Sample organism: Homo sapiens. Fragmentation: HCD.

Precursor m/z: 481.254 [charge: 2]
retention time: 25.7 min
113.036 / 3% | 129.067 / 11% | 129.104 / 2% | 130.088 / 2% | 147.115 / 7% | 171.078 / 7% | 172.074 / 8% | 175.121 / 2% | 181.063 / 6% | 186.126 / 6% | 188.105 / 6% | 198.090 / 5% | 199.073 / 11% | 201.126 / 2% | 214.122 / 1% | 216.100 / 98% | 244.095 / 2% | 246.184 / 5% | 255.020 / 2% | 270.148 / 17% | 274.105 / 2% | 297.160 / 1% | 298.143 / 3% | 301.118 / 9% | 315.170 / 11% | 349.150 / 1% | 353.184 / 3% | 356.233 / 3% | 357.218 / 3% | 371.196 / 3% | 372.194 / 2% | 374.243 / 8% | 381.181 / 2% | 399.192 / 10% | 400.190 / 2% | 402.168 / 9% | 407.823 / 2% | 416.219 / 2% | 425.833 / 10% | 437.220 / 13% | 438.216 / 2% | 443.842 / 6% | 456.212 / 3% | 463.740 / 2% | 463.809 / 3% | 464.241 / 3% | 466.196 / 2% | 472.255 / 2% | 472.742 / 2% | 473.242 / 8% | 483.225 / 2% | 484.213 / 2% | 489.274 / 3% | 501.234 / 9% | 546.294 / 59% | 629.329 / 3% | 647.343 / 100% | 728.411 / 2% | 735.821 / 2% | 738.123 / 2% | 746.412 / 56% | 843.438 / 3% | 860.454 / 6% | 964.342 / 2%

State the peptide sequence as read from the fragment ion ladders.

Neutral precursor mass: 960.493 Da, from m/z 481.254 at charge 2+.

y ladder as read from the C-terminus, with water plus a proton (19.018) as the base:
y1 147.115: +128.097 = K
y2 246.184: +99.069 = V
y3 374.243: +128.059 = Q
y4 489.274: +115.031 = D
y5 546.294: +57.020 = G
y6 647.343: +101.049 = T
y7 746.412: +99.069 = V
y8 860.454: +114.042 = N
How far from the last y ion to MH+? 101.05 = T

b ladder from the N-terminus, baseline proton = 1.007:
b2 216.100: +215.093 = possibly N + T, or Q + S (order not shown)
b3 315.170: +99.070 = V
b4 416.219: +101.049 = T
b5 473.242: +57.023 = G

The matched peptide is TNVTGDQVK, calculated mass 960.488 Da.

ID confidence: confident, 99%
Marked peaks:
- y1-H2O, 129.104
- y1-NH3, 130.088
- y1, 147.115
- int. NV-CO, 186.126
- a2, 188.105
- b2-H2O, 198.090
- b2-NH3, 199.073
- int. VT, 201.126
- int. NV, 214.122
- b2, 216.100
- int. DQ, 244.095
- y2, 246.184
- int. TGD, 274.105
- b3-H2O, 297.160
- b3-NH3, 298.143
- int. GDQ, 301.118
- b3, 315.170
- y3-H2O, 356.233
- y3-NH3, 357.218
- int. NVTG, 372.194
- y3, 374.243
- b4-NH3, 399.192
- int. GDQV, 400.190
- int. TGDQ, 402.168
- b4, 416.219
- b5-NH3, 456.212
- precursor-H2O++, 472.255
- precursor-NH3++, 472.742
- b5, 473.242
- y4, 489.274
- y5, 546.294
- y6-H2O, 629.329
- y6, 647.343
- y7, 746.412
- y8-NH3, 843.438
- y8, 860.454